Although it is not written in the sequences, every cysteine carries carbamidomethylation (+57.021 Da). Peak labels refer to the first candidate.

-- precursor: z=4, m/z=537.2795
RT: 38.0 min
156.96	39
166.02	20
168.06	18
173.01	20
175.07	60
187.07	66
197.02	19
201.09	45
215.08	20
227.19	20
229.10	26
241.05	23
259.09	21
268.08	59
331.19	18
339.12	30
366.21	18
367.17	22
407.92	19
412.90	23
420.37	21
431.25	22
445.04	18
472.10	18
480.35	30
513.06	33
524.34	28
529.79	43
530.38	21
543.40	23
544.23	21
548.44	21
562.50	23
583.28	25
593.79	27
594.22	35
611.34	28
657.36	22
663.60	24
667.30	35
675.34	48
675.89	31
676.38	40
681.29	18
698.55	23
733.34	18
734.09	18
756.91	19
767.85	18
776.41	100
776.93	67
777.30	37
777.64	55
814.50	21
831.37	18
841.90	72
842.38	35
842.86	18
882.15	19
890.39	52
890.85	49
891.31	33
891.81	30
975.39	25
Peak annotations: 175.07 = y1+ +R, 331.19 = y2+ +R, 831.37 = y6+, 480.35 = y7++ +K, 529.79 = y8++ +V, 611.34 = y9++ +Y, 675.34 = y10++ +Q, 733.34 = y11++ +D, 776.41 = y12++ +S, 841.90 = y13++ +M, 890.39 = y14++ +P, 975.39 = y16++ +GL, 197.02 = b2+ +VP, 367.17 = b4+ +GL, 814.50 = y6-NH3+, 594.22 = b11++ or y14+++
Candidates, best first:
1. VPGLPMSDQYVKLEEERR | 99%
PTMs: none; Molecular formula: C93H152N26O30S; Monoisotopic mass: 2145.0888 Da; Intensity explained: 31%; Bonds covered: 12 of 17; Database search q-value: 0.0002; Protein match: AP-3 complex subunit delta-1 (AP3D1, O14617); Organism: Homo sapiens; Residues the ladder does not order: V1-P2, G3-L4, L13-E16

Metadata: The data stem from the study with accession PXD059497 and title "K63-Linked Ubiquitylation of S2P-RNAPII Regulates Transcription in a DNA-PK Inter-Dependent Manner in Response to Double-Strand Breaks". Sample organism: Homo sapiens. Conditions of this sample: strain: U2OS; material: cell lysate immunoprecipitate; treatment: neocarzinostatin; time: 2 h; antibody: S2P-RNAPII; extract: immunoprecipitation, on-bead digestion. The digest was prepared with trypsin. Peptides were fragmented with HCD and the spectra were recorded on Orbitrap Fusion Lumos. Fragment tolerance: 0.5 m/z.